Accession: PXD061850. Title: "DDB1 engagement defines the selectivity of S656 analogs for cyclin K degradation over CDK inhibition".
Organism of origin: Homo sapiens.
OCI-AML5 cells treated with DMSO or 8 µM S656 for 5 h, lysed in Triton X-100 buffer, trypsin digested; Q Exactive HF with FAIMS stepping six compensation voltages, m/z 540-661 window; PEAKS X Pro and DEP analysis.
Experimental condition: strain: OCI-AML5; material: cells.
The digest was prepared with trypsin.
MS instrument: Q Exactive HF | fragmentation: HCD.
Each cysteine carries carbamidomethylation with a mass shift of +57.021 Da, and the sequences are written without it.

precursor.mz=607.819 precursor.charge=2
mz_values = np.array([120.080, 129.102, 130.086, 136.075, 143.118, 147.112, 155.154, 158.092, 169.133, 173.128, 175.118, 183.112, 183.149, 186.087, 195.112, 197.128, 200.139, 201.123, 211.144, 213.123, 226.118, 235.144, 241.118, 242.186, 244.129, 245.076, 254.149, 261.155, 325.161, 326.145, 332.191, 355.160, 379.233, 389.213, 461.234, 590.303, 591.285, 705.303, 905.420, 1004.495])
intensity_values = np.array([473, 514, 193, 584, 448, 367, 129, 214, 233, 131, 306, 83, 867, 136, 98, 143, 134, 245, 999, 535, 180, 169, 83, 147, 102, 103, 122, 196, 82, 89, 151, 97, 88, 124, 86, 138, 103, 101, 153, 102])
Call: (+26.02)-IAVSIEDEANK [0.85]
Modified residues: an acetaldehyde adduct on the N-terminus
Theoretical neutral mass: 1213.6190 Da
Explained intensity: 42%
Protein's organism: Homo sapiens
Assigned peaks:
211.14,b2
183.15,a2
129.10,y1-H2O
147.11,y1
261.16,y2
130.09,y1-NH3
905.42,y8
332.19,y3
244.13,y2-NH3
1004.50,y9
705.30,y6
379.23,b4-H2O
461.23,y4